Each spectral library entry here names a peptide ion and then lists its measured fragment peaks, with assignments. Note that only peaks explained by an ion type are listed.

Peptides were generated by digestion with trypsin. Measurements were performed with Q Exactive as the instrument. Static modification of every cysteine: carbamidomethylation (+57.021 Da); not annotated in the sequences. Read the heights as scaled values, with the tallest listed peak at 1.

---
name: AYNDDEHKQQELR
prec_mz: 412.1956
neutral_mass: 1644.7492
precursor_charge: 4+
msms:
  - [136.0760, 1.00, "immonium Y"]
  - [938.5247, 0.29, "y7"]
  - [673.3571, 0.28, "y5"]
  - [207.1131, 0.26, "a2"]
  - [288.2031, 0.20, "y2"]
  - [1297.6135, 0.18, "y10"]
  - [545.3049, 0.16, "y4"]
  - [1182.5900, 0.13, "y9"]
  - [1411.6555, 0.13, "y11"]
  - [175.1192, 0.12, "y1"]
  - [656.3365, 0.09, "y5-NH3"]
  - [417.2455, 0.07, "y3"]
  - [525.2794, 0.07, "y8-H2O²⁺"]
  - [1394.6324, 0.07, "y11-NH3"]
  - [249.0988, 0.06, "internal EH-H2O"]
  - [528.2806, 0.05, "y4-NH3"]
  - [801.4584, 0.04, "y6"]
  - [267.1093, 0.03, "internal EH"]
  - [583.2857, 0.03, "y9-NH3²⁺"]
  - [461.2505, 0.03, "y7-NH3²⁺"]
  - [395.2023, 0.03, "internal EHK"]
  - [230.0771, 0.02, "internal ND"]
  - [655.3514, 0.02, "y5-H2O"]
  - [266.1614, 0.02, "internal HK"]
  - [235.1086, 0.01, "b2"]
  - [582.7947, 0.01, "y9-H2O²⁺"]
  - [328.1809, 0.01, "y5-H2O²⁺"]
Estimated probability: 99%

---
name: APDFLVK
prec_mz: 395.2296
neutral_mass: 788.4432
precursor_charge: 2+
msms:
  - [718.4150, 1.00, "y6"]
  - [70.0659, 0.83, "immonium P"]
  - [621.3619, 0.52, "y5"]
  - [360.1559, 0.40, "internal PDF"]
  - [473.2403, 0.28, "internal PDFL"]
  - [147.1131, 0.27, "y1"]
  - [506.3346, 0.26, "y4"]
  - [376.1874, 0.21, "internal DFL"]
  - [129.1024, 0.20, "y1-H2O"]
  - [263.1030, 0.19, "internal DF"]
  - [141.1027, 0.18, "a2"]
  - [246.1817, 0.18, "y2"]
  - [213.0874, 0.18, "internal PD"]
  - [86.0972, 0.17, "immonium L/I"]
  - [130.0864, 0.17, "y1-NH3"]
  - [84.0816, 0.13, "immonium K-NH3"]
  - [72.0816, 0.09, "immonium V"]
  - [185.0924, 0.07, "internal PD-CO"]
  - [261.1601, 0.07, "internal FL"]
  - [359.2661, 0.07, "y3"]
  - [169.0976, 0.05, "b2"]
  - [572.3074, 0.04, "internal PDFLV"]
  - [120.0812, 0.04, "immonium F"]
  - [235.1087, 0.03, "internal DF-CO"]
  - [233.1655, 0.03, "internal FL-CO"]
  - [284.1243, 0.02, "b3"]
  - [228.1717, 0.02, "y2-H2O"]
Estimated probability: 99%

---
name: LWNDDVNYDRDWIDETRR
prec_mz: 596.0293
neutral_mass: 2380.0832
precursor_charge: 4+
msms:
  - [2081.9312, 1.00, "y16"]
  - [1737.8335, 0.69, "y13"]
  - [975.5000, 0.56, "y7"]
  - [2064.9048, 0.50, "y16-NH3"]
  - [561.3112, 0.45, "y4"]
  - [1852.8600, 0.41, "y14"]
  - [175.1192, 0.40, "y1"]
  - [1621.7419, 0.38, "y12-NH3"]
  - [272.1764, 0.36, "a2"]
  - [2250.9846, 0.31, "y17-NH3"]
  - [1967.8850, 0.28, "y15"]
  - [1246.6282, 0.18, "y9"]
  - [230.0775, 0.18, "internal ND"]
  - [1507.6912, 0.17, "y11-NH3"]
  - [432.2693, 0.16, "y3"]
  - [1229.6099, 0.15, "y9-NH3"]
  - [345.1039, 0.13, "internal NDD"]
  - [300.1712, 0.12, "b2"]
  - [659.3127, 0.11, "y5-NH3"]
  - [676.3371, 0.10, "y5"]
  - [2063.9023, 0.09, "y16-H2O"]
  - [1720.8213, 0.09, "y13-NH3"]
  - [1344.6321, 0.08, "y10-NH3"]
  - [1090.5310, 0.07, "y8"]
  - [272.1540, 0.07, "y4-H2O²⁺"]
  - [820.3923, 0.07, "y12²⁺ 13C"]
  - [810.8823, 0.06, "y12-H2O²⁺"]
  - [546.9281, 0.06, "y12³⁺"]
  - [1719.8182, 0.06, "y13-H2O"]
  - [975.9402, 0.05, "y15-NH3²⁺"]
  - [614.8141, 0.05, "y9-H2O²⁺"]
  - [544.2863, 0.04, "y4-NH3"]
  - [231.0619, 0.04, "internal DD"]
  - [772.3979, 0.04, "y6-NH3"]
  - [202.0829, 0.04, "internal ND-CO"]
  - [819.8866, 0.04, "y12²⁺"]
  - [958.4802, 0.03, "y7-NH3"]
  - [537.2587, 0.03, "y8-NH3²⁺"]
  - [338.6722, 0.03, "y5²⁺"]
  - [415.2423, 0.03, "y3-NH3"]
Estimated probability: 99%